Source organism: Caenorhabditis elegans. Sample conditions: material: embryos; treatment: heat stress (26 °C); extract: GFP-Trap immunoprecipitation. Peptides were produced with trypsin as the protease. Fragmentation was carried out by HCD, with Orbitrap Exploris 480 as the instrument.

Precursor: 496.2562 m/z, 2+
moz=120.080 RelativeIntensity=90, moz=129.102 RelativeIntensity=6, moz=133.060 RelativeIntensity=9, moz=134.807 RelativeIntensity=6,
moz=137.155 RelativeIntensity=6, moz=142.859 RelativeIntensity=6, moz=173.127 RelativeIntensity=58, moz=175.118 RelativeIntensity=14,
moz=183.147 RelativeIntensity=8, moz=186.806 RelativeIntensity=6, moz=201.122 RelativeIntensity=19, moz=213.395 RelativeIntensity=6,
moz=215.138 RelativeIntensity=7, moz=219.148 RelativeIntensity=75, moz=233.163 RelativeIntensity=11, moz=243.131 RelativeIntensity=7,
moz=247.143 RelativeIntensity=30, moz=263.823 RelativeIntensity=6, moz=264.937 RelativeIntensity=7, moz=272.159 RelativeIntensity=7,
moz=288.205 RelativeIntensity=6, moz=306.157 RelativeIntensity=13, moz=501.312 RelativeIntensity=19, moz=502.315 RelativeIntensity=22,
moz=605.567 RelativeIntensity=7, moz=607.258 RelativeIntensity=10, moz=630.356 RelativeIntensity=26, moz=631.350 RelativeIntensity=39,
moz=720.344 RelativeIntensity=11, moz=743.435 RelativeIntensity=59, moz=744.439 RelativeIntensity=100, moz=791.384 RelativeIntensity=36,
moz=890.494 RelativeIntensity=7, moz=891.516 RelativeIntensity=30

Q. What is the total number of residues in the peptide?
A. 8 residues.

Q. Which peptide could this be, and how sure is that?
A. TVALWDMR
Posterior probability: 0.99
Other possibilities: none in contention

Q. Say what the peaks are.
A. a2 (173.127), y1 (175.118), b2 (201.122), b3 (272.159), y2 (306.157), y4 (607.258), y5 (720.344), y6 (791.384)

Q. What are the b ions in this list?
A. b2 and b3.